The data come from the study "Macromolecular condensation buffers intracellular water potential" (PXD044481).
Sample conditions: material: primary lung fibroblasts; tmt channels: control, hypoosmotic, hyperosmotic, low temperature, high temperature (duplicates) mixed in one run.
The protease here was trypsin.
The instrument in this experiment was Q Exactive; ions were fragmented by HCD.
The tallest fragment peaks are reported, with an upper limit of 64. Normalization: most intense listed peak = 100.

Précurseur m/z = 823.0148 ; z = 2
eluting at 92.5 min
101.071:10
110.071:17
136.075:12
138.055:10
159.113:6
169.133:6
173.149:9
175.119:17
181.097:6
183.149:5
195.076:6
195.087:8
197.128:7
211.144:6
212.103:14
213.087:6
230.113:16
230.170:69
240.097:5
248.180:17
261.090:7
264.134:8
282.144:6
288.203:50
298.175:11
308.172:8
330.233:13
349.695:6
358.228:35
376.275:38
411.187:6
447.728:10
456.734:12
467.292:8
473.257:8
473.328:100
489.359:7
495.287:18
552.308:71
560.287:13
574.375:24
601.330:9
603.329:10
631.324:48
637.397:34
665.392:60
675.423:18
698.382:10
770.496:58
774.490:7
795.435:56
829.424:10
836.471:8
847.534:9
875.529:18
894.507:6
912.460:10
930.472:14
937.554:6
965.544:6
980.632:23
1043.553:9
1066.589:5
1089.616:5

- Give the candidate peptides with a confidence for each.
  (+229.16)-QHGIPIPVTPK(+229.16)
Certainty: 0.99

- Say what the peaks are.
  y1 = 376.275 | y2 = 473.328 | y3 = 574.375 | y5 = 770.496 | y7 = 980.632 | b1 = 358.228 | b2 = 495.287 | b3 = 552.308 | b4 = 665.392 | b6 = 875.529 | a1 = 330.233 | a2 = 467.292 | a4 = 637.397 | a6 = 847.534 | int(PV-CO) = 169.133 | int(IP-CO) = 183.149 | int(HG) = 195.087 | int(PV) = 197.128 | int(IP) = 211.144 | int(PVT) = 298.175 | int(HGI) = 308.172 | imm. Q = 101.071 | imm. H = 110.071 | intact tag = 230.170

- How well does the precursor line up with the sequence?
  The error is +1.3 ppm relative to the theoretical m/z of 823.0137.

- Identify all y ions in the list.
  y1, y2, y3, y5 and y7.

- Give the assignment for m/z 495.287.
  m/z 495.287 is due to b2, that is, the first 2 residues (QH), charge 1+.

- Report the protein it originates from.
  Argininosuccinate synthase (Ass1, P16460), residues 166 to 176.